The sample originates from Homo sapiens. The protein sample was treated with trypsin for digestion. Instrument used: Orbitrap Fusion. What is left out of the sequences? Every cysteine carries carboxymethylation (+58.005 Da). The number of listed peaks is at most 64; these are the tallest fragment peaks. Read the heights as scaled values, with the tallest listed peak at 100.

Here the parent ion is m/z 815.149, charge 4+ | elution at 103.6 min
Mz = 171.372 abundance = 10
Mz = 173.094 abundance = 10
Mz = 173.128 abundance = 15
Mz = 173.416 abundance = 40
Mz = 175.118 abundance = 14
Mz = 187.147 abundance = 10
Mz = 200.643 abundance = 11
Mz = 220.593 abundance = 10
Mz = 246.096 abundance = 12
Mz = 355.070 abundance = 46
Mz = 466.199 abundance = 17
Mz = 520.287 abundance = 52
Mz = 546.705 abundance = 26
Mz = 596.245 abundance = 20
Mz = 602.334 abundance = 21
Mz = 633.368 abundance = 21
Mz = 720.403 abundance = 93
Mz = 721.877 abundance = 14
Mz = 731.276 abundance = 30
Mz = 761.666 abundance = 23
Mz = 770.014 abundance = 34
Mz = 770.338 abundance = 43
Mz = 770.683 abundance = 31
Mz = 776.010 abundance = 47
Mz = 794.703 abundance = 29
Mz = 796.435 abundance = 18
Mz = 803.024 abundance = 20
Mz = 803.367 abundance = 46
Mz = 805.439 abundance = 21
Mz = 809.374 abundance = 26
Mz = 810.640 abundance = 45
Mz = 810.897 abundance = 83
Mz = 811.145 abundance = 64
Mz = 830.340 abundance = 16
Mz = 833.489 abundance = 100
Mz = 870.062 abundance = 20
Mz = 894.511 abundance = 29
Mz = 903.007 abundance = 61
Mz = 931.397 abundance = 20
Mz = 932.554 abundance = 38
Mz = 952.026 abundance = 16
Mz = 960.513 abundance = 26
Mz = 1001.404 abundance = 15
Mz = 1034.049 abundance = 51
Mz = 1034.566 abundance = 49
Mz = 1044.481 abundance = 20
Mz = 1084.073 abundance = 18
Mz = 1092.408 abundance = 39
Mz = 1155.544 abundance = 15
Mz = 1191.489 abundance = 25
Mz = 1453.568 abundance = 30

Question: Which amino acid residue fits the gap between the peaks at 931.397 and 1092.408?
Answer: A gap of 161.011 fits cysteine (C) with carboxymethylation, residue mass 161.015.

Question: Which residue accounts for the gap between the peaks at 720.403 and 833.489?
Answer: The spacing of 113.086 matches leucine or isoleucine (L/I), whose residue mass is 113.084.

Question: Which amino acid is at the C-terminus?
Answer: R (arginine).

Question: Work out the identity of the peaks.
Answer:
175.118  y1
520.287  y4
633.368  y5
720.403  y6
833.489  y7
932.554  y8
903.007  y16^2
602.334  y16^3
960.513  y17^2
1034.049  y18^2
731.276  b6
830.340  b7
931.397  b8
466.199  b8^2
1092.408  b9
546.705  b9^2
1191.489  b10
596.245  b10^2
1453.568  b12
776.010  b20^3
796.435  y14-17^2
810.640  p-18^4
810.897  p-17^4
811.145  p-17^4 iso1

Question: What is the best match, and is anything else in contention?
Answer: SCRPNDVTCVFDPVHTISHTVISLPTFR
P(correct): 0.99
Other possibilities: nothing close

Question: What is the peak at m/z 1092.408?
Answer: m/z 1092.408 is identified as b9, representing the first 9 residues (SCRPNDVTC), charge 1+.

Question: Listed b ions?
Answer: b6, b7, b8, b9, b10, b12 and b20.

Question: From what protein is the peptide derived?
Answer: Fibulin-1 (FBLN1, P23142), residues 580 to 607.